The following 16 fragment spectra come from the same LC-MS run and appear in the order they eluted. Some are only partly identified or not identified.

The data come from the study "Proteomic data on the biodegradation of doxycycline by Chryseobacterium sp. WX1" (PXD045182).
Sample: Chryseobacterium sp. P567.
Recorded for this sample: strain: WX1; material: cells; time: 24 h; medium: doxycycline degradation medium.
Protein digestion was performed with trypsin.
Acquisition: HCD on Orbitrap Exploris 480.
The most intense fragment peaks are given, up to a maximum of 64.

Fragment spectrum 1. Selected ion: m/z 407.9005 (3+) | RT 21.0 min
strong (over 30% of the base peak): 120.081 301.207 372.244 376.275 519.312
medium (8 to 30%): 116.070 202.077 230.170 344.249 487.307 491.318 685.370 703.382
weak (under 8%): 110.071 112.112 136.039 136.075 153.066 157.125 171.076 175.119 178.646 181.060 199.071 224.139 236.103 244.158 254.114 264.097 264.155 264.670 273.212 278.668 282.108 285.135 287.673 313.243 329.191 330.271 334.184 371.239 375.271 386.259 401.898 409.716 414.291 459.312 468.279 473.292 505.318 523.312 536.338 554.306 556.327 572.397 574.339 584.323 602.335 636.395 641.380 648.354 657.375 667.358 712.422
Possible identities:
1. (tmt)-AAFES(-h2o)EK(tmt) (prob. 80%)
2. (tmt)-AAFESE(-h2o)K(tmt) (prob. 10%)
These differ only in where the modification sits.
Peak assignments for the leading candidate: 120.081 -> immonium F | 171.076 -> internal-ES(-h2o)-CO | 181.060 -> internal-ES(-h2o)-H2O | 199.071 -> internal-ES(-h2o) | 230.170 -> tag ion | 244.158 -> y2-H2O++ | 273.212 -> a1 | 278.668 -> y3-H2O++ | 287.673 -> y3++ | 301.207 -> b1 | 344.249 -> a2 | 372.244 -> b2 | 376.275 -> y1 | 401.898 -> precursor-H2O+++ | 487.307 -> y2-H2O | 491.318 -> a3 | 505.318 -> y2 | 519.312 -> b3 | 556.327 -> y3-H2O | 574.339 -> y3 | 648.354 -> b4 | 685.370 -> y4-H2O | 703.382 -> y4

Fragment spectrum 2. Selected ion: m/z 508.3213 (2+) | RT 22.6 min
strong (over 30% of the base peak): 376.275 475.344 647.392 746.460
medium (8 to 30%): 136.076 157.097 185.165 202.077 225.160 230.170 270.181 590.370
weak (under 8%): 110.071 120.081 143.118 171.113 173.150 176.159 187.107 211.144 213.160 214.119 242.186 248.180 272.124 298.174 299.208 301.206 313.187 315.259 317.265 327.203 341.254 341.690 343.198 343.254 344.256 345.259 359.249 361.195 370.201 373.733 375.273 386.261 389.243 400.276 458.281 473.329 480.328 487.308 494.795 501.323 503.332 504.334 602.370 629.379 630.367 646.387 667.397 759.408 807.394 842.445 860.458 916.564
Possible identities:
1. VGIVGDVK(tmt) (prob. 99%)
Peak assignments: 143.118 -> internal-GI-CO | 157.097 -> b2 | 171.113 -> internal-GI | 185.165 -> internal-IV-CO | 213.160 -> internal-IV | 230.170 -> tag ion | 242.186 -> a3 | 270.181 -> b3 | 272.124 -> internal-VGD | 327.203 -> internal-GIVG | 359.249 -> y1-NH3 | 373.733 -> y5++ | 376.275 -> y1 | 475.344 -> y2 | 590.370 -> y3 | 629.379 -> y4-H2O | 630.367 -> y4-NH3 | 647.392 -> y4 | 746.460 -> y5 | 916.564 -> y7

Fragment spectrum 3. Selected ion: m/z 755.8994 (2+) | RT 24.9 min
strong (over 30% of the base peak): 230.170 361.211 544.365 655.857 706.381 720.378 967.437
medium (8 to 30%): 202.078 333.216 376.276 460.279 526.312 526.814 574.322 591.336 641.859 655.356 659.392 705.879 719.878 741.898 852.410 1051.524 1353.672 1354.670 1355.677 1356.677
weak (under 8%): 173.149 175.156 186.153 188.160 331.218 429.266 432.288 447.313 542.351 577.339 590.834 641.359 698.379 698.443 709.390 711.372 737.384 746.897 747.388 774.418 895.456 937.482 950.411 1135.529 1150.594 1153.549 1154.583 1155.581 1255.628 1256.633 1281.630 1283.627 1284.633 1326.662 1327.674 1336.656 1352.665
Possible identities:
1. (tmt)-MVNYDDPAK(tmt) (prob. 99%)
Peak assignments: 230.170 -> tag ion | 333.216 -> a1 | 361.211 -> b1 | 376.276 -> y1 | 432.288 -> a2 | 447.313 -> y2 | 460.279 -> b2 | 544.365 -> y3 | 574.322 -> b3 | 659.392 -> y4 | 709.390 -> a4 | 737.384 -> b4 | 746.897 -> precursor-H2O++ | 747.388 -> precursor-NH3++ | 774.418 -> y5 | 852.410 -> b5 | 937.482 -> y6 | 950.411 -> b6-NH3 | 967.437 -> b6 | 1051.524 -> y7 | 1135.529 -> b8 | 1150.594 -> y8

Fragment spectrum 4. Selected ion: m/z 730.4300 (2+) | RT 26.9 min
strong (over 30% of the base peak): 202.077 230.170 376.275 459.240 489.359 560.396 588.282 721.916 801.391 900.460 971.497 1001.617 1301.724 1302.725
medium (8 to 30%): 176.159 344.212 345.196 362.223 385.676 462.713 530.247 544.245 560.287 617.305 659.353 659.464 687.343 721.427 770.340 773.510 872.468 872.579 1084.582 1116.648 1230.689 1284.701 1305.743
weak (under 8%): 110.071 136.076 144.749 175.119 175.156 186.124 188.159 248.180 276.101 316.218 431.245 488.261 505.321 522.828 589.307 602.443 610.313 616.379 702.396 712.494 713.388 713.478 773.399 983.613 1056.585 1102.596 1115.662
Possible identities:
1. (tmt)-NN(deam)EVNVALK(tmt) (prob. 70%)
2. (tmt)-N(deam)NEVNVALK(tmt) (prob. 25%)
These differ only in where the modification sits.
Peak assignments for the leading candidate: 230.170 -> tag ion | 316.218 -> a1 | 344.212 -> b1 | 376.275 -> y1 | 431.245 -> a2 | 459.240 -> b2 | 489.359 -> y2 | 560.287 -> a3 | 560.396 -> y3 | 588.282 -> b3 | 659.464 -> y4 | 721.427 -> precursor-H2O++ | 721.916 -> precursor-NH3++ | 773.399 -> a5 | 773.510 -> y5 | 801.391 -> b5 | 872.468 -> a6 | 872.579 -> y6 | 900.460 -> b6 | 971.497 -> b7 | 983.613 -> y7-H2O | 1001.617 -> y7 | 1056.585 -> a8 | 1084.582 -> b8 | 1116.648 -> y8

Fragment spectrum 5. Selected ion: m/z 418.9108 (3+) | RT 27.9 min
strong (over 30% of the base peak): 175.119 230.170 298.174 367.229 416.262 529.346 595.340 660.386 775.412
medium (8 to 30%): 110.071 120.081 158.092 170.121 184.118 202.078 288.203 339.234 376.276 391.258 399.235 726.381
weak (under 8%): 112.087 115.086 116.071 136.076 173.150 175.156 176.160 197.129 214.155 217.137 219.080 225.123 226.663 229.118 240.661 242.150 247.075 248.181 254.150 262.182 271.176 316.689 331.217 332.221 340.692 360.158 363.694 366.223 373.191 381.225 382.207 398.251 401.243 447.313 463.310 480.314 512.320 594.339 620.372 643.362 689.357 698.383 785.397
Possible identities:
1. (tmt)-HIDMIQLR (prob. 99%)
Peak assignments: 110.071 -> immonium H | 112.087 -> immonium R-NH3 | 158.092 -> y1-NH3 | 175.119 -> y1 | 184.118 -> b1++ | 214.155 -> internal-IQ-CO | 219.080 -> internal-DM-CO | 229.118 -> internal-ID | 230.170 -> tag ion | 240.661 -> b2++ | 242.150 -> internal-IQ | 247.075 -> internal-DM | 271.176 -> y2-NH3 | 288.203 -> y2 | 298.174 -> b3++ | 339.234 -> a1 | 360.158 -> internal-IDM | 363.694 -> b4++ | 367.229 -> b1 | 373.191 -> internal-MIQ | 398.251 -> y3-H2O | 399.235 -> y3-NH3 | 416.262 -> y3 | 480.314 -> b2 | 512.320 -> y4-NH3 | 529.346 -> y4 | 595.340 -> b3 | 643.362 -> y5-NH3 | 660.386 -> y5 | 698.383 -> a4 | 726.381 -> b4 | 775.412 -> y6

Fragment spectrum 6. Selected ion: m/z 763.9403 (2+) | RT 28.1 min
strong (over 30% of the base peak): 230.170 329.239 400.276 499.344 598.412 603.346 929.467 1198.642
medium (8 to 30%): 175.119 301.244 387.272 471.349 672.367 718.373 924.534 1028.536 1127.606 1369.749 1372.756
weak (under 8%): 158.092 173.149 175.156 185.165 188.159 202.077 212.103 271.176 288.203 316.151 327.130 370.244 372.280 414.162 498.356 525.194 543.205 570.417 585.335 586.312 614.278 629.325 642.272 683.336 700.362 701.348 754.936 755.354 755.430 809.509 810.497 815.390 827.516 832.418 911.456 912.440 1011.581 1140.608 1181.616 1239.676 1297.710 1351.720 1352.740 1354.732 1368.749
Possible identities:
1. (tmt)-VAVVPNN(deam)SEVIR (prob. 99%)
Peak assignments: 158.092 -> y1-NH3 | 175.119 -> y1 | 212.103 -> internal-PN | 230.170 -> tag ion | 271.176 -> y2-NH3 | 288.203 -> y2 | 301.244 -> a1 | 316.151 -> internal-SEV | 327.130 -> internal-PNN(deam) | 329.239 -> b1 | 370.244 -> y3-NH3 | 372.280 -> a2 | 387.272 -> y3 | 400.276 -> b2 | 414.162 -> internal-PNN(deam)S | 471.349 -> a3 | 499.344 -> b3 | 543.205 -> internal-PNN(deam)SE | 570.417 -> a4 | 585.335 -> y5-H2O | 598.412 -> b4 | 603.346 -> y5 | 642.272 -> internal-PNN(deam)SEV | 700.362 -> y6-H2O | 701.348 -> y6-NH3 | 718.373 -> y6 | 754.936 -> precursor-H2O++ | 755.430 -> precursor-NH3++ | 809.509 -> b6 | 815.390 -> y7-NH3 | 832.418 -> y7 | 911.456 -> y8-H2O | 912.440 -> y8-NH3 | 924.534 -> b7 | 929.467 -> y8 | 1028.536 -> y9 | 1127.606 -> y10 | 1140.608 -> b9 | 1181.616 -> y11-NH3 | 1198.642 -> y11 | 1239.676 -> b10

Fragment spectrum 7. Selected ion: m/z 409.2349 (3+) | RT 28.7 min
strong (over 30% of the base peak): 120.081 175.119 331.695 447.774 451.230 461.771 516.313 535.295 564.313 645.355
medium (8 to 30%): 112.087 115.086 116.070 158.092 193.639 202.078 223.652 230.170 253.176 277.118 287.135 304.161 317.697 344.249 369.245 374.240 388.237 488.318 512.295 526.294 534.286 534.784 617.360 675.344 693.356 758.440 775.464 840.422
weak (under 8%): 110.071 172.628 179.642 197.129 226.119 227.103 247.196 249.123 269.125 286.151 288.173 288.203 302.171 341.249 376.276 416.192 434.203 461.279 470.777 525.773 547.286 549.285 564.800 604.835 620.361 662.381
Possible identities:
1. (tmt)-RFELFER (prob. 99%)
Peak assignments: 112.087 -> immonium R-NH3 | 120.081 -> immonium F | 158.092 -> y1-NH3 | 175.119 -> y1 | 193.639 -> b1++ | 226.119 -> y3++ | 230.170 -> tag ion | 249.123 -> internal-FE-CO | 277.118 -> internal-FE | 286.151 -> y2-H2O | 287.135 -> y2-NH3 | 304.161 -> y2 | 331.695 -> b3++ | 388.237 -> b4++ | 434.203 -> y3-NH3 | 451.230 -> y3 | 461.771 -> b5++ | 516.313 -> b2-NH3 | 526.294 -> b6++ | 547.286 -> y4-NH3 | 564.313 -> y4 | 645.355 -> b3-NH3 | 662.381 -> b3 | 675.344 -> y5-H2O | 693.356 -> y5 | 758.440 -> b4-NH3 | 775.464 -> b4 | 840.422 -> y6

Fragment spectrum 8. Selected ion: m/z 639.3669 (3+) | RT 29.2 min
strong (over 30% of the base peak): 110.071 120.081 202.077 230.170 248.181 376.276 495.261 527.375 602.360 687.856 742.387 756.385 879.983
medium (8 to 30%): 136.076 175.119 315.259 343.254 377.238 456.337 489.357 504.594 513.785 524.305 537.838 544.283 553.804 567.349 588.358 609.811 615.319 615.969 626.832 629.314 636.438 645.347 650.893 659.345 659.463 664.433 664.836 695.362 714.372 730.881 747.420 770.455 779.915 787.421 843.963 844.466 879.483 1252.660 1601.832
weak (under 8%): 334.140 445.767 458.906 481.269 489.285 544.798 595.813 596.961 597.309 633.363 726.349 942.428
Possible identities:
1. (tmt)-LIAHPESEEAVLK(tmt) plus a sodium ion in place of a proton (+21.982 Da), site not determined (prob. 90%)
Peak assignments: 110.071 -> immonium H | 230.170 -> tag ion | 315.259 -> a1 | 343.254 -> b1 | 376.276 -> y1 | 445.767 -> b6++ | 456.337 -> b2 | 489.285 -> b7++ | 489.357 -> y2 | 513.785 -> y7++ | 527.375 -> b3 | 544.798 -> b8-H2O++ | 553.804 -> b8++ | 626.832 -> y9++ | 629.314 -> b9++ | 633.363 -> precursor-H2O+++ | 636.438 -> a4 | 659.463 -> y4 | 664.433 -> b4 | 664.836 -> b10++ | 695.362 -> y10++ | 714.372 -> b11++ | 730.881 -> y11++ | 787.421 -> y12++ | 1252.660 -> y9

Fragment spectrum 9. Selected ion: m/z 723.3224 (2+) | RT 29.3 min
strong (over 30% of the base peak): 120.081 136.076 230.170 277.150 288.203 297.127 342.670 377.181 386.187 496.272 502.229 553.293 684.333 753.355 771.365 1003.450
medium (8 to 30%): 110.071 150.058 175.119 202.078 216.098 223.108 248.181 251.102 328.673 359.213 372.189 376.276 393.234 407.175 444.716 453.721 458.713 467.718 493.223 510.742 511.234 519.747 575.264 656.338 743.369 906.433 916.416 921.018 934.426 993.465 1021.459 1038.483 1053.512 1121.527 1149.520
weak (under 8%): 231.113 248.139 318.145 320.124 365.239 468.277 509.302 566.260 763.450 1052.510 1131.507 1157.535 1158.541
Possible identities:
1. (tmt)-EHGMSYSQFM (prob. 99%)
Peak assignments: 110.071 -> immonium H | 120.081 -> immonium F | 136.076 -> immonium Y | 150.058 -> y1 | 216.098 -> internal-SQ | 223.108 -> internal-SY-CO | 230.170 -> tag ion | 251.102 -> internal-SY | 297.127 -> y2 | 359.213 -> b1 | 377.181 -> b5-H2O++ | 386.187 -> b5++ | 407.175 -> y3-H2O | 458.713 -> b6-H2O++ | 467.718 -> b6++ | 468.277 -> a2 | 496.272 -> b2 | 502.229 -> b7-H2O++ | 511.234 -> b7++ | 553.293 -> b3 | 566.260 -> b8-H2O++ | 575.264 -> b8++ | 656.338 -> a4 | 684.333 -> b4 | 743.369 -> a5 | 753.355 -> b5-H2O | 771.365 -> b5 | 906.433 -> a6 | 916.416 -> b6-H2O | 934.426 -> b6 | 993.465 -> a7 | 1003.450 -> b7-H2O | 1021.459 -> b7 | 1121.527 -> a8 | 1131.507 -> b8-H2O | 1149.520 -> b8

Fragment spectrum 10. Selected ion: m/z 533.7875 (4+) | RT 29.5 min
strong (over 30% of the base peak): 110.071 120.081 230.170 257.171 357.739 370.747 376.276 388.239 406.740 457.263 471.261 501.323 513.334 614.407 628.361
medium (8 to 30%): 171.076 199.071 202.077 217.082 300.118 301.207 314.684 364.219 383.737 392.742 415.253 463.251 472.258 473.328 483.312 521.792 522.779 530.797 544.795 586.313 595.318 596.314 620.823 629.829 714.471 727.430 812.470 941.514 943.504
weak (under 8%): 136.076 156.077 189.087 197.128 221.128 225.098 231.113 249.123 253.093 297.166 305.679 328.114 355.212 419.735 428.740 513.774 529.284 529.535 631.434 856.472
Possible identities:
1. (tmt)-ASILMDEVTSDIDHK(tmt) (prob. 75%)
Peak assignments: 110.071 -> immonium H | 171.076 -> internal-TS-H2O | 189.087 -> internal-TS | 225.098 -> internal-DH-CO | 230.170 -> tag ion | 253.093 -> internal-DH | 257.171 -> y2++ | 301.207 -> b1 | 305.679 -> y3-H2O++ | 314.684 -> y3++ | 376.276 -> y1 | 388.239 -> b2 | 419.735 -> y5-H2O++ | 428.740 -> y5++ | 463.251 -> y6-H2O++ | 472.258 -> y6++ | 473.328 -> a3 | 483.312 -> b3-H2O | 501.323 -> b3 | 513.334 -> y2 | 513.774 -> y7-H2O++ | 522.779 -> y7++ | 529.284 -> precursor-H2O++++ | 529.535 -> precursor-NH3++++ | 614.407 -> b4 | 628.361 -> y3 | 856.472 -> y5 | 943.504 -> y6

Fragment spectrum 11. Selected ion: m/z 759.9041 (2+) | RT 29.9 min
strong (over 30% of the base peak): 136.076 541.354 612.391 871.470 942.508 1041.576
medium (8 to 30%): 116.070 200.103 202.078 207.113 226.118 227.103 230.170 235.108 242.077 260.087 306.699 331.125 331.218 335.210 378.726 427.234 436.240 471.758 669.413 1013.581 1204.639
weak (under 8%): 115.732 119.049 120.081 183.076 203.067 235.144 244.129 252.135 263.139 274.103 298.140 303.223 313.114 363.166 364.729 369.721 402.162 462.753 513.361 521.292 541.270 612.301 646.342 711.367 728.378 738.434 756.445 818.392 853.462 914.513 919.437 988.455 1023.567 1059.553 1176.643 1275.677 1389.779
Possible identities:
1. (tmt)-TPLAGSDAVYAQP (prob. 99%)
Peak assignments: 116.070 -> y1 | 136.076 -> immonium Y | 200.103 -> internal-AQ | 203.067 -> internal-SD | 207.113 -> internal-YA-CO | 226.118 -> y2-H2O | 227.103 -> y2-NH3 | 230.170 -> tag ion | 235.108 -> internal-YA | 235.144 -> internal-VY-CO | 242.077 -> internal-GSD-H2O | 244.129 -> y2 | 260.087 -> internal-GSD | 263.139 -> internal-VY | 274.103 -> internal-SDA | 298.140 -> y3-NH3 | 303.223 -> a1 | 331.125 -> internal-AGSD | 331.218 -> b1 | 363.166 -> internal-YAQ | 513.361 -> a3 | 541.354 -> b3 | 612.391 -> b4 | 669.413 -> b5 | 738.434 -> b6-H2O | 756.445 -> b6 | 853.462 -> b7-H2O | 871.470 -> b7 | 914.513 -> a8 | 942.508 -> b8 | 1013.581 -> a9 | 1023.567 -> b9-H2O | 1041.576 -> b9 | 1176.643 -> a10 | 1204.639 -> b10 | 1275.677 -> b11

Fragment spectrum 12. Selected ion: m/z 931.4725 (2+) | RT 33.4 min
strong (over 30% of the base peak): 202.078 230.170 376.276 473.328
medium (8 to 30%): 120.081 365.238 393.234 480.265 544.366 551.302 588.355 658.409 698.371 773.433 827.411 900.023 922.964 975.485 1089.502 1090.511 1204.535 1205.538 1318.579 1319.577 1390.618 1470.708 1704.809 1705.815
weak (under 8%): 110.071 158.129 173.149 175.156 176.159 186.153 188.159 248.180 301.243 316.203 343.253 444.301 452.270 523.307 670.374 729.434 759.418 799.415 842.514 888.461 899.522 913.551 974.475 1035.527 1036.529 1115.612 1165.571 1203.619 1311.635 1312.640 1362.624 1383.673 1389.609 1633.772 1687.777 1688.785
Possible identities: unassigned

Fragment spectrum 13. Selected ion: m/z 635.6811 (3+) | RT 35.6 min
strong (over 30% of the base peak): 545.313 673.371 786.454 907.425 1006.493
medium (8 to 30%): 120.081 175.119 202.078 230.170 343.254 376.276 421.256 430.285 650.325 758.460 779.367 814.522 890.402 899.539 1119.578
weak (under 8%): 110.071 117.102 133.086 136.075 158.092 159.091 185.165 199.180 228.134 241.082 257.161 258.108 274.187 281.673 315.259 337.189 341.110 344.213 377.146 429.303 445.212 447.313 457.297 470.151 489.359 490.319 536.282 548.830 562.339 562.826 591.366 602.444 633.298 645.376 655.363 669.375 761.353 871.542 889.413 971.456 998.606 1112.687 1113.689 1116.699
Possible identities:
1. (tmt)-LSN(deam)QILVQENDFVR (prob. 98%)
Peak assignments: 120.081 -> immonium F | 158.092 -> y1-NH3 | 175.119 -> y1 | 228.134 -> internal-VQ | 230.170 -> tag ion | 257.161 -> y2-NH3 | 258.108 -> internal-QE | 274.187 -> y2 | 315.259 -> a1 | 343.254 -> b1 | 377.146 -> internal-NDF | 421.256 -> y3 | 430.285 -> b2 | 445.212 -> y7-H2O++ | 536.282 -> y4 | 545.313 -> b3 | 633.298 -> y5-NH3 | 645.376 -> a4 | 650.325 -> y5 | 655.363 -> b4-H2O | 673.371 -> b4 | 758.460 -> a5 | 761.353 -> y6-H2O | 779.367 -> y6 | 786.454 -> b5 | 871.542 -> a6 | 889.413 -> y7-H2O | 890.402 -> y7-NH3 | 899.539 -> b6 | 907.425 -> y7 | 998.606 -> b7 | 1006.493 -> y8 | 1119.578 -> y9

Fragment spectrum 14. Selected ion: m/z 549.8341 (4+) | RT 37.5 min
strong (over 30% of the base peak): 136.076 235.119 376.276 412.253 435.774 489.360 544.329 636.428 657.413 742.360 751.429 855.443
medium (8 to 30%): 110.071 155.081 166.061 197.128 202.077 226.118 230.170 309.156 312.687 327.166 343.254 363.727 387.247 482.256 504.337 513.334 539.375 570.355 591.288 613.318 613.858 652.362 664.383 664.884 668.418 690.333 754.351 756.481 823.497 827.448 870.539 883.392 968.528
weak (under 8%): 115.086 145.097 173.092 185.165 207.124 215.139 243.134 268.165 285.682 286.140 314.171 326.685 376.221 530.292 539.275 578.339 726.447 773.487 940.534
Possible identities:
1. K(tmt)ADIVITALGDPHFLK(tmt) (prob. 98%)
Peak assignments: 110.071 -> immonium H | 230.170 -> tag ion | 286.140 -> internal-LGD | 376.276 -> y1 | 387.247 -> y4++ | 435.774 -> y5++ | 489.360 -> y2 | 544.329 -> b3 | 578.339 -> y8++ | 613.858 -> y9++ | 636.428 -> y3 | 657.413 -> b4 | 664.383 -> y10++ | 664.884 -> y10++ 13C | 756.481 -> b5 | 773.487 -> y4 | 870.539 -> y5

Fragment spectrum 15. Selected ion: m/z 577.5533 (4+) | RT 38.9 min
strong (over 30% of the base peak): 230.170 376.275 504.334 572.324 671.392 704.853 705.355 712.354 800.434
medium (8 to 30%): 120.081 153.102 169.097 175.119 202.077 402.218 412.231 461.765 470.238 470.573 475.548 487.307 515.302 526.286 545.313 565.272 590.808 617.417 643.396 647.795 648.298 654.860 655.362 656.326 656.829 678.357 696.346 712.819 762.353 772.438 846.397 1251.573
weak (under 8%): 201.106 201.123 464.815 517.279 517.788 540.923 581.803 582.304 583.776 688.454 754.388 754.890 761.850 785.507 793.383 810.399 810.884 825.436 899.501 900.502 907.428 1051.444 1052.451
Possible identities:
1. (tmt)-GDLGVEVPMEEVPAIQK(tmt) plus a calcium ion in place of two protons (+37.947 Da), site not determined (prob. 90%)
Peak assignments: 169.097 -> internal-PA | 230.170 -> tag ion | 376.275 -> y1 | 402.218 -> b2 | 487.307 -> a3 | 504.334 -> y2 | 515.302 -> b3 | 517.279 -> y7-H2O++ | 526.286 -> y7++ | 572.324 -> b4 | 581.803 -> y8-H2O++ | 582.304 -> y8-H2O++ 13C | 590.808 -> y8++ | 617.417 -> y3 | 643.396 -> a5 | 656.326 -> y9++ | 656.829 -> y9++ 13C | 671.392 -> b5 | 688.454 -> y4 | 696.346 -> y10-NH3++ | 704.853 -> y10++ | 705.355 -> y10++ 13C | 754.388 -> y11++ | 754.890 -> y11++ 13C | 772.438 -> a6 | 785.507 -> y5 | 800.434 -> b6 | 810.399 -> y12-NH3++ | 899.501 -> b7

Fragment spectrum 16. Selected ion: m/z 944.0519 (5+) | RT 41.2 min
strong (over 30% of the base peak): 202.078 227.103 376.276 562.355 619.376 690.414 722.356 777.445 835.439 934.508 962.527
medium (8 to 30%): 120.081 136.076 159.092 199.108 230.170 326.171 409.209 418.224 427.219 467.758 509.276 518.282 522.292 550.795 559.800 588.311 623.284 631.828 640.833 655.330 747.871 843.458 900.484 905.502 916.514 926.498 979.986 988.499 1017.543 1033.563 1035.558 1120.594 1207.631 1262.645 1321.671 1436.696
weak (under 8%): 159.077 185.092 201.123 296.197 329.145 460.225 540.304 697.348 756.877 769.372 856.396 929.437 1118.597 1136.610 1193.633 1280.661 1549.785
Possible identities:
1. (tmt)-N(deam)DYVIVTTGSMTESTFYGDNNTVPEVTIDNSSAGQSAGWK(tmt) as its M+1 isotope (prob. 75%)
2. (tmt)-N(deam)DYVIVTTGSMTESTFYGDNN(deam)TVPEVTIDNSSAGQSAGWK(tmt) (prob. 5%)
3. (tmt)-N(deam)DYVIVTTGSMTESTFYGDN(deam)NTVPEVTIDNSSAGQSAGWK(tmt) (prob. 5%)
Peak assignments for the leading candidate: 120.081 -> immonium F | 136.076 -> immonium Y | 159.077 -> internal-TG | 159.092 -> immonium W | 199.108 -> internal-PE-CO | 201.123 -> internal-VT | 227.103 -> internal-PE | 230.170 -> tag ion | 326.171 -> internal-VPE | 376.276 -> y1 | 427.219 -> internal-TVPE | 460.225 -> b2 | 540.304 -> internal-PEVTI | 562.355 -> y2 | 619.376 -> y3 | 623.284 -> b3 | 655.330 -> internal-PEVTID | 690.414 -> y4 | 722.356 -> b4 | 777.445 -> y5 | 835.439 -> b5 | 905.502 -> y6 | 934.508 -> b6 | 962.527 -> y7 | 979.986 -> y17-NH3++ | 988.499 -> y17++ | 1017.543 -> b7-H2O | 1033.563 -> y8 | 1035.558 -> b7 | 1118.597 -> b8-H2O | 1120.594 -> y9 | 1136.610 -> b8 | 1193.633 -> b9 | 1207.631 -> y10 | 1262.645 -> b10-H2O | 1280.661 -> b10 | 1321.671 -> y11 | 1436.696 -> y12 | 1549.785 -> y13